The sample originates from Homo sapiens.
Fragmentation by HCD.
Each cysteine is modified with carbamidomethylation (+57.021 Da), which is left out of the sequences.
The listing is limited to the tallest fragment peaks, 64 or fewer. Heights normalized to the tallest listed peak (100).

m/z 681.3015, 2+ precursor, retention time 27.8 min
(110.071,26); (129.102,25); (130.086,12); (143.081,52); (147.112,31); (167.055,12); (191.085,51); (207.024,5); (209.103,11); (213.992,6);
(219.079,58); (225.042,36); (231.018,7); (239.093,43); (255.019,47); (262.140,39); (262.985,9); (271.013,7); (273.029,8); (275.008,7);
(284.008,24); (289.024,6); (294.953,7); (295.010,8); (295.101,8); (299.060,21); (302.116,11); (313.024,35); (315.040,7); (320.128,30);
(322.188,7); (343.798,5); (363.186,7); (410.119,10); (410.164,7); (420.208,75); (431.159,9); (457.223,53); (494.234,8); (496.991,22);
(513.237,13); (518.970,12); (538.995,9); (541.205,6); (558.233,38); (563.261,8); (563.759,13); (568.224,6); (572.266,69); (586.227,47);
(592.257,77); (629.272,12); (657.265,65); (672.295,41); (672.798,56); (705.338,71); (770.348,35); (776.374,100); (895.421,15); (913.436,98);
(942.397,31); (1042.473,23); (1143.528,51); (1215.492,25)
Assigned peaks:
147.11 y1+ +K
262.14 y2+ +D
363.19 y3+ +T
420.21 y4+ +G
592.26 y6+ +GD
705.34 y7+ +L
776.37 y8+ +A
913.44 y9+ +H
457.22 y9++
1042.47 y10+ +E
1143.53 y11+ +T
572.27 y11++
219.08 b2+ +SM
320.13 b3+ +T
586.23 b5+ +EH
657.27 b6+ +A
770.35 b7+ +L
942.40 b9+ +GD
1215.49 b12+ +GTD
129.10 y1-H2O+
130.09 y1-NH3+
895.42 y9-H2O+
513.24 y10-NH3++
563.26 y11-H2O++
563.76 y11-NH3++
629.27 y12-NH3++
302.12 b3-H2O+
431.16 b4-H2O+
568.22 b5-H2O+
191.09 a2+
558.23 a5+
672.30 precursor-H2O++
672.80 precursor-NH3++
209.10 int HA
322.19 int HAL
110.07 imm. H
Interpretation: SMTEHALGDGTDK, probability 99%
Elemental formula: C54H88N16O23S; Share of listed intensity explained: 76%; Bonds covered: 10 of 12; Neutral mass: 1360.588 Da; Residues the ladder does not order: S1-M2, G8-D9